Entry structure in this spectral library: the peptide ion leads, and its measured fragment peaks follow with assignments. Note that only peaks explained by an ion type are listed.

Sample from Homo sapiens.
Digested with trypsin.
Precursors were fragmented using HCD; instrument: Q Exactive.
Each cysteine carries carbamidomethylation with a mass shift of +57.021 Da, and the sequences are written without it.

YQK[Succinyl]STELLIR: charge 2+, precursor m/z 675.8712
227.175 / 28 internal LL; 231.097 / 51 internal TE; 271.177 / 57 y2-NH3; 275.103 / 99 b2-NH3; 288.204 / 94 y2
292.129 / 192 b2; 300.122 / 46 internal STE-H2O; 318.129 / 52 internal STE; 357.178 / 29 internal QK[Succinyl]; 384.261 / 42 y3-NH3
401.289 / 83 y3; 431.214 / 61 internal STEL; 514.373 / 229 y4; 520.245 / 83 b3; 546.243 / 29 internal K[Succinyl]STE
585.333 / 123 y9-H2O++; 643.416 / 113 y5; 744.465 / 274 y6; 813.484 / 56 y7-H2O; 831.495 / 999 y7
1041.604 / 40 y8-H2O; 1059.608 / 847 y8; 1170.644 / 112 y9-NH3
Confidence in the match: 0.90